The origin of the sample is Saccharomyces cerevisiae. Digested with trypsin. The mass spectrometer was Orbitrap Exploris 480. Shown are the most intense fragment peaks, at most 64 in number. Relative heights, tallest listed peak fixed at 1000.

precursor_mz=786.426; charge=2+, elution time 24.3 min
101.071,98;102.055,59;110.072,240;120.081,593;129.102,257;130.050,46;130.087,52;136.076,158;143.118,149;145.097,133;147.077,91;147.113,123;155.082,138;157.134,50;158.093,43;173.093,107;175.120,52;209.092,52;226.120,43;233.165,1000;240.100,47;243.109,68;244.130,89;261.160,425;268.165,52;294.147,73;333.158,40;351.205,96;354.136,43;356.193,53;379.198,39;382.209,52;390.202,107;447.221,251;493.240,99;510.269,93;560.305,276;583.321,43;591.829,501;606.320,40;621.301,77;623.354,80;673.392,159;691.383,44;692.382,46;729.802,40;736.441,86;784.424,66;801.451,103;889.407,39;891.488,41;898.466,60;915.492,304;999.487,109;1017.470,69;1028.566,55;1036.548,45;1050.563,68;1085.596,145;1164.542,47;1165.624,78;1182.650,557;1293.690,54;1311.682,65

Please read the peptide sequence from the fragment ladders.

For precursor m/z 786.426 and charge 2+: neutral mass 1570.837 Da.

The y series is read from the C-terminus and starts from water plus a proton (19.018):
y1 147.113: +128.095 = K
y ion 447.221: +300.108 = maybe H + Y, or N + W; order not shown
y ion 560.305: +113.084 = L/I
y ion 673.392: +113.087 = L/I
y ion 801.451: +128.059 = Q
y ion 915.492: +114.041 = N
y ion 1028.566: +113.074 = L/I
y ion 1085.596: +57.030 = G
y ion 1311.682: +226.086 = maybe E + P; order not shown
From the final y ion to the whole peptide (MH+): 260.16 = maybe F + L/I; order not shown

Reading the b ions from the N-terminus, with a proton (1.007) as the start:
b2 261.160: +260.153 = maybe F + L/I; order not shown
b3 390.202: +129.042 = E
b ion 1182.650: +792.448 = a gap, left open
Gap from the last b ion to MH+ - H2O: 371.18 = a gap, left open

The complement of y 1085.596 lies 97.05 from b 390.202: P
The complement of y 447.221 lies 57.02 from b 1182.650: G
The complement of y 147.113 lies 243.09 from b 1182.650: maybe D + Q, or E + N, or G + W; order not shown

Putting the steps together: <260.153>EPGLNQLLG<243.09>K. This is not a full sequence. L stands for leucine or isoleucine, which have the same mass.

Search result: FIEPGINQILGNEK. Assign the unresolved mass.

FI accounts for the 260.153 gap (calc. 260.152).
NE accounts for the 243.09 gap (calc. 243.086).
The peptide's calculated mass is 1570.836 Da.

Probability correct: 0.99
Assigned peaks: 101.07 [imm. Q], 102.06 [imm. E], 120.08 [imm. F], 129.10 [y1-H2O], 130.09 [y1-NH3], 147.11 [y1], 155.08 [int PG], 233.17 [a2], 243.11 [int NQ], 261.16 [b2], 268.17 [int PGI], 356.19 [int INQ], 382.21 [int PGIN], 390.20 [b3], 447.22 [y4], 510.27 [int PGINQ], 560.31 [y5], 583.32 [y11-NH3++], 591.83 [y11++], 623.35 [int PGINQI], 673.39 [y6], 784.42 [y7-NH3], 801.45 [y7], 898.47 [y8-NH3], 915.49 [y8], 1028.57 [y9], 1085.60 [y10], 1165.62 [b11-NH3], 1182.65 [b11], 1293.69 [y12-H2O], 1311.68 [y12]